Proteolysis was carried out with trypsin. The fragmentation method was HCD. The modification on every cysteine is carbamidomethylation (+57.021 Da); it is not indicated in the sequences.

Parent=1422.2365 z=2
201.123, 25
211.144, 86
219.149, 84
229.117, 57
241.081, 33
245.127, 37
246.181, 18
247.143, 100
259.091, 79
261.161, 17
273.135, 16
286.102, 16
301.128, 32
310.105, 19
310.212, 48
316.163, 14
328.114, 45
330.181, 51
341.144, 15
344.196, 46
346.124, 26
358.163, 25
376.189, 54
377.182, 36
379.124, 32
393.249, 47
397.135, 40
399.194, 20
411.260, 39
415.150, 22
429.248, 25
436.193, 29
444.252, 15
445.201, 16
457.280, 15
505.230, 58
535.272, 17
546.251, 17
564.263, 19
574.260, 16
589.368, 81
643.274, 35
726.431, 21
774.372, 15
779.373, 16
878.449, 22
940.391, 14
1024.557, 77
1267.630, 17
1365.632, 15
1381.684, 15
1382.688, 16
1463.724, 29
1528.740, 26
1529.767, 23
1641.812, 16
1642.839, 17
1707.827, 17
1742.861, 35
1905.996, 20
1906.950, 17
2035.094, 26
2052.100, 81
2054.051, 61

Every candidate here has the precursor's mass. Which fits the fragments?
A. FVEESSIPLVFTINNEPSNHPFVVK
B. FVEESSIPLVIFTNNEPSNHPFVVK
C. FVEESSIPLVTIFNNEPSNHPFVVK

Option: C; peptide: FVEESSIPLVTIFNNEPSNHPFVVK. For the b and y ions, the match counts are 11 for A, 11 for B and 13 for C.

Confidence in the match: 98%
Annotated peaks: {"247.143": "b2", "219.149": "a2", "2052.100": "y18", "589.368": "y5", "1024.557": "y9", "505.230": "b4", "376.189": "b3", "310.212": "internal PLV", "344.196": "internal PFV", "328.114": "internal EES-H2O", "411.260": "internal SIPL", "1742.861": "y15", "436.193": "internal PSNH", "1528.740": "y13", "346.124": "internal EES", "2035.094": "y18-NH3", "358.163": "internal VEE", "726.431": "y6", "246.181": "y2", "1267.630": "y11", "1382.688": "y12 iso1", "1641.812": "y14", "574.260": "b5-H2O", "1381.684": "y12", "341.144": "internal NEP", "774.372": "b7-H2O"}